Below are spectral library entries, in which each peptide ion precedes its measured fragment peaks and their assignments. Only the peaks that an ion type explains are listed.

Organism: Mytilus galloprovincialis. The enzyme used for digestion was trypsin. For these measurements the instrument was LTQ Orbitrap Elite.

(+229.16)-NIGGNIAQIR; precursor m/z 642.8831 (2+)
```
peak 158.0921 I=9 [y1-NH3]
peak 175.1186 I=36 [y1]
peak 230.1700 I=63 [tag ion]
peak 271.1766 I=10 [y2-NH3]
peak 316.2184 I=12 [a1]
peak 342.1768 I=8 [int. IGGN]
peak 344.2129 I=50 [b1]
peak 399.2357 I=7 [y3-NH3]
peak 429.3026 I=9 [a2]
peak 457.2979 I=14 [b2]
peak 487.2991 I=9 [y4]
peak 514.3205 I=6 [b3]
peak 571.3403 I=17 [b4]
peak 600.3815 I=8 [y5]
peak 657.3867 I=10 [a5]
peak 685.3824 I=100 [b5]
peak 770.4739 I=14 [a6]
peak 771.4543 I=7 [y7]
peak 798.4683 I=30 [b6]
peak 828.4678 I=46 [y8]
peak 869.5016 I=38 [b7]
peak 941.5522 I=32 [y9]
peak 997.5621 I=17 [b8]
peak 1284.7554 I=24 [precursor]
```
Confidence in the match: confident, 99%

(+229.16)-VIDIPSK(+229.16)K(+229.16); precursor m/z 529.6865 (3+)
```
peak 230.1697 I=100 [tag ion]
peak 301.2432 I=26 [a1]
peak 329.2379 I=27 [b1]
peak 376.2745 I=26 [y1]
peak 442.3225 I=12 [b2]
peak 557.3486 I=90 [b3]
peak 670.4337 I=17 [b4]
peak 820.5601 I=6 [y3]
peak 917.6187 I=62 [y4]
peak 1145.7253 I=7 [y6]
```
Confidence in the match: confident, 99%

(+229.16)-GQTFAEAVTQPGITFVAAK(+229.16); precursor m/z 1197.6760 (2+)
```
peak 230.1700 I=31 [tag ion]
peak 376.2771 I=24 [y1]
peak 387.2558 I=16 [a2]
peak 415.2511 I=19 [b2]
peak 447.3122 I=21 [y2]
peak 516.2978 I=21 [b3]
peak 518.3508 I=26 [y3]
peak 617.4214 I=13 [y4]
peak 635.3698 I=16 [a4]
peak 663.3680 I=24 [b4]
peak 734.4019 I=34 [b5]
peak 764.4886 I=16 [y5]
peak 835.4484 I=12 [a6]
peak 863.4435 I=80 [b6]
peak 865.5327 I=18 [y6]
peak 906.4856 I=13 [a7]
peak 934.4808 I=100 [b7]
peak 1033.5522 I=62 [b8]
peak 1116.5934 I=20 [b9-H2O]
peak 1132.6952 I=49 [y9]
peak 1134.5934 I=21 [b9]
peak 1260.7488 I=15 [y10]
peak 1262.6560 I=28 [b10]
peak 1630.8860 I=12 [b14]
```
Confidence in the match: confident, 99%